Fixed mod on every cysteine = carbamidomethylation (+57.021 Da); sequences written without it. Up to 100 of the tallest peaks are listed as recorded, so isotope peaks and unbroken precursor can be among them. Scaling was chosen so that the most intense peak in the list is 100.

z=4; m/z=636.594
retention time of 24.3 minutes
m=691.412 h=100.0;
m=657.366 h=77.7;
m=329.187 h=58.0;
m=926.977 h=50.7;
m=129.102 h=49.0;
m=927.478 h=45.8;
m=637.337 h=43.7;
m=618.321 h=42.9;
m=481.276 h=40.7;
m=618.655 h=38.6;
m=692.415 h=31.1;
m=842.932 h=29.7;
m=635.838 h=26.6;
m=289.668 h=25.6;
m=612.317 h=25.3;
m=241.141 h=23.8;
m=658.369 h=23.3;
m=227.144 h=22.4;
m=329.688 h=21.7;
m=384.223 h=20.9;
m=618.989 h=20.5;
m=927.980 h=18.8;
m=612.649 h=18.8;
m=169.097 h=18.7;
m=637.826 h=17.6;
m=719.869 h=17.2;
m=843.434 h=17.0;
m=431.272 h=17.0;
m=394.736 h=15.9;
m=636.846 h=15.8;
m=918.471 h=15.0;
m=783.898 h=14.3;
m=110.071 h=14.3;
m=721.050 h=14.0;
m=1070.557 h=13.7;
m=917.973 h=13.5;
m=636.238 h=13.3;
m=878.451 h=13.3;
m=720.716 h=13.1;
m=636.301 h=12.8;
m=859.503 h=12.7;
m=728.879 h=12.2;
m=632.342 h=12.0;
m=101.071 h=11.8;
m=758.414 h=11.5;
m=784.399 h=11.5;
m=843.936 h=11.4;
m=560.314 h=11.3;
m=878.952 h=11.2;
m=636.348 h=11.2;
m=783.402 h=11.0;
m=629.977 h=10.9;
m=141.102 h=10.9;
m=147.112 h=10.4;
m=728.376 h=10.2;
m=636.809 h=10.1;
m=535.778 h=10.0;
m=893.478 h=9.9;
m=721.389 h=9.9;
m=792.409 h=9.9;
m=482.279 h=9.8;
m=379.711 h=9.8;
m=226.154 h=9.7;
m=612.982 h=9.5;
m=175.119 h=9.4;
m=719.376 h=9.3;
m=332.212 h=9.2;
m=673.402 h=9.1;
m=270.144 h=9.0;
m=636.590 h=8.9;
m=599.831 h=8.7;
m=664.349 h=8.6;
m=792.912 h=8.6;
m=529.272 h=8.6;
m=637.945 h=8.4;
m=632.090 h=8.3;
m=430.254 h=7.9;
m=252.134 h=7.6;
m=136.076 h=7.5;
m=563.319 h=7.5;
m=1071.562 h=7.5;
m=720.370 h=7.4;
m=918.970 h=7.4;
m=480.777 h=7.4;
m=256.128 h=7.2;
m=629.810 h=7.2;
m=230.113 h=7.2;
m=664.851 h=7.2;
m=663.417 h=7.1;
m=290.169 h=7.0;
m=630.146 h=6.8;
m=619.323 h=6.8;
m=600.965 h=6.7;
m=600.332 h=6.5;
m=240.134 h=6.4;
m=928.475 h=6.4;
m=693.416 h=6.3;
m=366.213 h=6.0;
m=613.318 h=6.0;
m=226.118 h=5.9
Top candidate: KPASPPLPATQQEKPSQTPEAGRK (confidence 0.99)
Modified residues: none; Matched intensity: 81%; Cleavages seen: 17 of 23
Annotation:
y1 147.11
y4 431.27
y5 560.31
y6 657.37
y6++ 329.19
y7 758.41
y7++ 379.71
y10 1070.56
y10++ 535.78
y11++ 599.83
y12++ 664.35
y13++ 728.38
y14++ 792.41
y15++ 842.93
y16++ 878.45
y17++ 926.98
y17+++ 618.32
y20+++ 720.72
b2 226.15
b4 384.22
b5 481.28
b5++ 241.14
b6++ 289.67
b7 691.41
b8++ 394.74
b9 859.50
b9++ 430.25
b10++ 480.78
b17++ 893.48
y1-H2O 129.10
y13-H2O++ 719.38
y13-NH3++ 719.87
y14-H2O++ 783.40
y14-NH3++ 783.90
y17-H2O++ 917.97
b4-H2O 366.21
b7-H2O 673.40
a7 663.42
precursor-H2O++++ 632.09
precursor-NH3++++ 632.34
precursor++++ 636.59
int(PA-CO) 141.10
int(PA) 169.10
int(TQ) 230.11
int(PAT-H2O) 252.13
int(PAS) 256.13
int(PAT) 270.14
int(PASPPL) 563.32
imm(Q) 101.07
b6++ isotope 290.17
y6++ isotope 329.69
b5 isotope 482.28
y11++ isotope 600.33
y17+++ isotope 618.66
y17+++ 2nd isotope 618.99
y17+++ 3rd isotope 619.32
precursor++++ isotope 636.85
y6 isotope 658.37
y12++ isotope 664.85
b7 isotope 692.42
b7 2nd isotope 693.42
y13-NH3++ isotope 720.37
y20+++ isotope 721.05
y20+++ 2nd isotope 721.39
y13++ isotope 728.88
y14-NH3++ isotope 784.40
y14++ isotope 792.91
y15++ isotope 843.43
y15++ 2nd isotope 843.94
y16++ isotope 878.95
y17-H2O++ isotope 918.47
y17-H2O++ 2nd isotope 918.97
y17++ isotope 927.48
y17++ 2nd isotope 927.98
y17++ 3rd isotope 928.48
y10 isotope 1071.56

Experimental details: The sample is from Homo sapiens. Peptides were produced with trypsin as the protease. Fragmentation | HCD.